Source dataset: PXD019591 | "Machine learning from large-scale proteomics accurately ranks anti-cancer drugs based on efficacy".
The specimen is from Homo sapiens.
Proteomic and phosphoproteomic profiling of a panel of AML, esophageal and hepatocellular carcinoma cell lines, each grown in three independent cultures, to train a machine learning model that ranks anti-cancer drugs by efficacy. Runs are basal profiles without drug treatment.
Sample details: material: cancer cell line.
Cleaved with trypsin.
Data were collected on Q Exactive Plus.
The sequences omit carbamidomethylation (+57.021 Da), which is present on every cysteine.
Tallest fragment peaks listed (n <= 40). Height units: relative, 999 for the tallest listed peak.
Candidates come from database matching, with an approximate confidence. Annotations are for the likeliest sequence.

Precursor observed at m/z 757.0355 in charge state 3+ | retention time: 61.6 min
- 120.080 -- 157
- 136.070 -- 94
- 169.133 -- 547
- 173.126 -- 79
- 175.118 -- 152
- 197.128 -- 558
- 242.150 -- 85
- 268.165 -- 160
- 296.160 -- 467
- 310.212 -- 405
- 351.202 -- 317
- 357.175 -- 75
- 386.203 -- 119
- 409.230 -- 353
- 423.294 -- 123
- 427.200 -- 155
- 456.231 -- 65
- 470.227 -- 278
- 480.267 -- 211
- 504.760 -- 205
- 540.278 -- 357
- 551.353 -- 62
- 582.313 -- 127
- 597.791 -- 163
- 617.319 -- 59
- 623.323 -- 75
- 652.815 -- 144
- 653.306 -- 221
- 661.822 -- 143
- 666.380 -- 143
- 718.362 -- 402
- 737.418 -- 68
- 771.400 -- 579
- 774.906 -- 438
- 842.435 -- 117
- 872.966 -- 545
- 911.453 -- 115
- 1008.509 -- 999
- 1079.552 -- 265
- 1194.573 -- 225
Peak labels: y1 +R at 175.118; y3 +PH at 409.230; y4 +A at 480.267; y5 +H at 617.319; y7 +PG at 771.400; y7 2+ at 386.203; y8 +A at 842.435; b3 +[-17.0265]-QAL at 296.160; b4 +M at 427.200; b6 +PV at 623.323; y9-H3PO4 at 911.453; y9-H3PO4 2+ at 456.231; y10-H3PO4 at 1008.509; y10-H3PO4 2+ at 504.760; y11-H3PO4 2+ at 540.278; y12-H3PO4 at 1194.573; y12-H3PO4 2+ at 597.791; y13-H3PO4 2+ at 661.822; y14-H3PO4 2+ at 718.362; y15-H3PO4 2+ at 774.906; y17-H3PO4 2+ at 872.966; a3 at 268.165; internal PV-CO at 169.133; internal PV at 197.128; internal LQ at 242.150; internal PVI at 310.212; internal LQD at 357.175; internal PVIL at 423.294; internal PVILQ at 551.353; internal PVILQD at 666.380
Candidate: [-17.0265]-QALMPVILQDAPS[+79.9663]APGHAPHR [very strong, 99%]
PTMs: cyclisation to pyroglutamate on the N-terminus and phosphorylation on S13 | Molecular formula: C97H154N29O30PS | Backbone bonds with an ion: 9 of 20 | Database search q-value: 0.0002 | Taxon: Homo sapiens | Neutral mass: 2268.085 Da | Order not fixed by the main ion series: Q1-L3, P5-V6, I7-S13, P15-G16, P19-H20